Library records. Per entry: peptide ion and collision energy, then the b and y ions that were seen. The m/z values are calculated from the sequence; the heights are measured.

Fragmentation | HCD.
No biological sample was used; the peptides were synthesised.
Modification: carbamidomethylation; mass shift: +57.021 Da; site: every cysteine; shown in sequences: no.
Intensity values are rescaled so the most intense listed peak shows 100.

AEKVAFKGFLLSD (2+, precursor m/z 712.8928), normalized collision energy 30
134.045  6.5 = y1;
201.087  31.2 = b2;
221.077  84.4 = y2;
329.182  32.5 = b3;
334.161  23.4 = y3;
428.250  100.0 = b4;
499.287  35.1 = b5;
546.316  23.4 = b10++;
602.858  27.3 = b11++;
612.853  55.9 = y11++;
646.356  45.5 = b6;
774.451  11.7 = b7;
779.430  29.9 = y7;
831.472  7.8 = b8;
926.498  36.4 = y8;
978.541  16.9 = b9;
997.535  93.5 = y9;
1091.625  44.2 = b10;
1096.604  58.4 = y10;
1204.709  27.3 = b11;
1224.699  14.3 = y11

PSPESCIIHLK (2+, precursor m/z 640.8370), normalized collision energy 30
147.113  4.0 = y1;
185.092  18.0 = b2;
260.197  6.0 = y2;
397.256  8.0 = y3;
411.187  2.0 = b4;
510.340  4.0 = y4;
511.242  3.0 = b9++;
548.795  100.0 = y9++;
567.784  2.0 = b10++;
592.311  18.0 = y10++;
623.424  2.0 = y5;
783.455  5.0 = y6;
870.487  20.0 = y7;
884.418  2.0 = b8;
999.529  10.0 = y8;
1021.477  2.0 = b9;
1096.582  29.0 = y9;
1183.614  7.0 = y10

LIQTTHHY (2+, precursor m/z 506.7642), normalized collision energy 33
182.081  49.4 = y1;
227.175  33.7 = b2;
319.140  75.3 = y2;
355.234  9.0 = b3;
393.680  7.9 = y6++;
450.222  30.3 = y7++;
456.199  28.1 = y3;
557.247  20.2 = y4;
658.294  76.4 = y5;
786.353  100.0 = y6;
899.437  20.2 = y7

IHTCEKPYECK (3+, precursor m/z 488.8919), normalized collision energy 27
147.113  4.8 = y1;
251.150  45.8 = b2;
307.143  22.9 = y2;
348.655  39.8 = y5++;
352.198  6.0 = b3;
385.187  2.4 = b6++;
412.702  2.4 = y6++;
433.713  2.4 = b7++;
436.186  4.8 = y3;
477.223  6.0 = y7++;
512.229  3.6 = b4;
515.245  1.2 = b8++;
557.239  10.8 = y8++;
579.766  6.0 = b9++;
599.249  10.8 = y4;
607.763  100.0 = y9++;
641.271  12.0 = b5;
659.781  3.6 = b10++;
676.292  31.3 = y10++;
696.302  41.0 = y5;
769.366  3.6 = b6;
824.397  2.4 = y6;
953.440  3.6 = y7

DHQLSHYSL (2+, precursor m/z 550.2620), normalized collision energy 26
110.071  9.0 = immonium H;
132.102  6.0 = y1;
219.134  27.0 = y2;
253.093  74.0 = b2;
359.667  52.0 = b6++;
381.152  23.0 = b3;
382.197  11.0 = y3;
441.199  59.0 = b7++;
484.715  100.0 = b8++;
492.749  27.0 = y8++;
494.236  16.0 = b4;
519.256  9.0 = y4;
581.268  12.0 = b5;
606.288  15.0 = y5;
718.327  42.0 = b6;
719.372  27.0 = y6;
847.431  36.0 = y7;
881.390  14.0 = b7;
968.422  3.0 = b8